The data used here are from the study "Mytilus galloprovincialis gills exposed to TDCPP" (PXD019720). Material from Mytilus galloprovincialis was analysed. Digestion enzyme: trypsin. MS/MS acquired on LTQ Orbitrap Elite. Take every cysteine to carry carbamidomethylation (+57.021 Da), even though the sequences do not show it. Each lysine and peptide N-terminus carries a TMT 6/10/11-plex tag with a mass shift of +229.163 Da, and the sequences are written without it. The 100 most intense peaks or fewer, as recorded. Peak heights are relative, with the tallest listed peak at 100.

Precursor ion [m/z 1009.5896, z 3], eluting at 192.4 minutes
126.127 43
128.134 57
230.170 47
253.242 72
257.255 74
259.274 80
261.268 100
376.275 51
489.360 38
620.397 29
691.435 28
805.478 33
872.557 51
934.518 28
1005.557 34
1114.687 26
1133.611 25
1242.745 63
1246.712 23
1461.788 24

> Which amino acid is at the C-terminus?
Residue: lysine (K).

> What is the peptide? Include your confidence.
1) GKLN[+0.9840]ELQPLISQLQAENAMLK 95%

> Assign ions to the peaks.
- b7+, 1242.745
- reporter ion, 128.134
- b4+, 872.557
- y1+, 376.275
- cleaved tag, 230.170
- reporter ion, 126.127
- y2+, 489.360
- y7+, 1005.557
- y5+, 805.478
- y3+, 620.397
- y4+, 691.435
- y6+, 934.518
- b6+, 1114.687
- y8+, 1133.611
- y11+, 1461.788

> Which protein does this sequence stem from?
Uncharacterized protein (MGAL_10B077567, A0A8B6HIW0), residues 344 to 364.